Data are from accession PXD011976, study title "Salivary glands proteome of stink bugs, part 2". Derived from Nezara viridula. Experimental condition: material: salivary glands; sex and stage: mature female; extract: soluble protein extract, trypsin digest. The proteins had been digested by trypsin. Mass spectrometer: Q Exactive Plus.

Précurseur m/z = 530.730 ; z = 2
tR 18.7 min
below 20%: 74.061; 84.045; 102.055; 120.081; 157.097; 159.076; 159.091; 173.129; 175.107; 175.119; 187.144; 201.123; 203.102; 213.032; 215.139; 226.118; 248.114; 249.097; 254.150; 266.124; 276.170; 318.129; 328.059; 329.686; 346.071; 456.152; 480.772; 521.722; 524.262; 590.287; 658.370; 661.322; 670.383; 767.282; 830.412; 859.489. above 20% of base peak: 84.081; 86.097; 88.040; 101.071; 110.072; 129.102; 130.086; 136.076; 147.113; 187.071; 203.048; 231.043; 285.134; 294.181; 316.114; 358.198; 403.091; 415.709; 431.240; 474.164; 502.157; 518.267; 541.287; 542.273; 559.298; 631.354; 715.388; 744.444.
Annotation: 147.113 -> y1+ +K, 294.181 -> y2+ +F, 431.240 -> y3+ +H, 559.298 -> y4+ +Q, 658.370 -> y5+ +V, 329.686 -> y5++, 715.388 -> y6+ +G, 358.198 -> y6++, 830.412 -> y7+ +D, 415.709 -> y7++, 231.043 -> b2+ +C(+39.99)S, 346.071 -> b3+ +D, 403.091 -> b4+ +G, 502.157 -> b5+ +V, 767.282 -> b7+ +QH, 129.102 -> y1-H2O+, 130.086 -> y1-NH3+, 276.170 -> y2-H2O+, 541.287 -> y4-H2O+, 542.273 -> y4-NH3+, 213.032 -> b2-H2O+, 328.059 -> b3-H2O+, 203.048 -> a2+, 474.164 -> a5+, 521.722 -> prec-H2O++, 157.097 -> int. GV, 266.124 -> int. QH, 285.134 -> int. HF, 84.045 -> imm. Q-NH3, 84.081 -> imm. K-NH3, 88.040 -> imm. D, 101.071 -> imm. Q, 110.072 -> imm. H, 120.081 -> imm. F
Best match: C(+39.99)SDGVQHFK (moderate)